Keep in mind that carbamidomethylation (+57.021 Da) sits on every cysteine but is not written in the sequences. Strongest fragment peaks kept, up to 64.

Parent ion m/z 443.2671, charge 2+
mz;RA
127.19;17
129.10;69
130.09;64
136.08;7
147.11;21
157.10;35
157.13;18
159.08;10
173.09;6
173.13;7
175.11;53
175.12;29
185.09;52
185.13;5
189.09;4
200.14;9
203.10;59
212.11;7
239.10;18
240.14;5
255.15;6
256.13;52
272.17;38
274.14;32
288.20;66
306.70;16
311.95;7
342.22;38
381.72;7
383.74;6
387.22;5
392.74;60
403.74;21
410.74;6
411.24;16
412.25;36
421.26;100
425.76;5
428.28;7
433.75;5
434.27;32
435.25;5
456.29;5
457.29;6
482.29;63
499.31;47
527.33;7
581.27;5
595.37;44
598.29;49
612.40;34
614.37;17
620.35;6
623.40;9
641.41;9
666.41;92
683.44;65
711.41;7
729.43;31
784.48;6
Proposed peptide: TTAIARPR
Probability correct: 98%
Alternative assignments: none found
PTMs: none; Calculated mass: 884.5192 Da; Bond coverage: 7 of 7; Precursor neutral mass: 884.520 Da
Peak identities: y1 175.12 | y2 272.17 | y3 428.28 | y4 499.31 | y5 612.40 | y5++ 306.70 | y6 683.44 | y6++ 342.22 | y7 784.48 | y7++ 392.74 | b2 203.10 | b3 274.14 | b4 387.22 | b6 614.37 | b7 711.41 | y2-NH3 255.15 | y3-NH3 411.24 | y4-NH3 482.29 | y5-NH3 595.37 | y6-NH3 666.41 | y7-H2O++ 383.74 | b2-H2O 185.09 | b3-H2O 256.13 | a2 175.11 | p-H2O++ 434.27 | int. AI-CO 157.13 | int. TA 173.09 | int. AI 185.13

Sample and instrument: Proteins were proteolysed with trypsin. Precursors were fragmented using HCD.